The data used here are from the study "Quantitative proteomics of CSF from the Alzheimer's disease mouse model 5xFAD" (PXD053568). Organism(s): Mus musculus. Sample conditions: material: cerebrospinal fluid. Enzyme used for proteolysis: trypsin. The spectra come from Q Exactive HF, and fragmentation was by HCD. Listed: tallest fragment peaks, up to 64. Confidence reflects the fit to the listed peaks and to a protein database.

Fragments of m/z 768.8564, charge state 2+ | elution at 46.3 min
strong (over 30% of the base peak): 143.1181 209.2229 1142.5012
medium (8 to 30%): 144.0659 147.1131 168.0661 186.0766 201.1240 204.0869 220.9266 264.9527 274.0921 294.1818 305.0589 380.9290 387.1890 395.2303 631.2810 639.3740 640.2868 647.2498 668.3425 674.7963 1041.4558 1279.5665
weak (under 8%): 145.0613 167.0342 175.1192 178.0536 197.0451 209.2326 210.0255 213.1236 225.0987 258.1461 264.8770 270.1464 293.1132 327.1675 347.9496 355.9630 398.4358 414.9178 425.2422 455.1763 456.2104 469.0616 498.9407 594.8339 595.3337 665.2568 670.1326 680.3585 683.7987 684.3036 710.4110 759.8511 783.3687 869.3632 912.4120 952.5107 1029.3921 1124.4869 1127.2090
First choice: [+57.0215]-ISHTEEDC[+57.0215]LTFK (highly likely, 85%)
Mods: carbamidomethylation on the N-terminus and carbamidomethylation on C8 | Chemical formula: C65H101N17O24S | Calculated monoisotopic mass: 1535.6926 Da | Mass error: +3.7 ppm | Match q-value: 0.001 | Precursor neutral mass: 1535.698 Da
Fragment annotation: 143.1181 (a1); 147.1131 (y1); 258.1461 (b2); 294.1818 (y2); 395.2303 (y3); 631.2810 (y10-H2O++); 640.2868 (y10++); 668.3425 (y5); 674.7963 (y11-H2O++); 683.7987 (y11++); 684.3036 (y11++ isotope); 759.8511 (p-H2O++); 783.3687 (y6); 869.3632 (b7); 912.4120 (y7); 1029.3921 (b8); 1041.4558 (y8); 1142.5012 (y9); 1279.5665 (y10)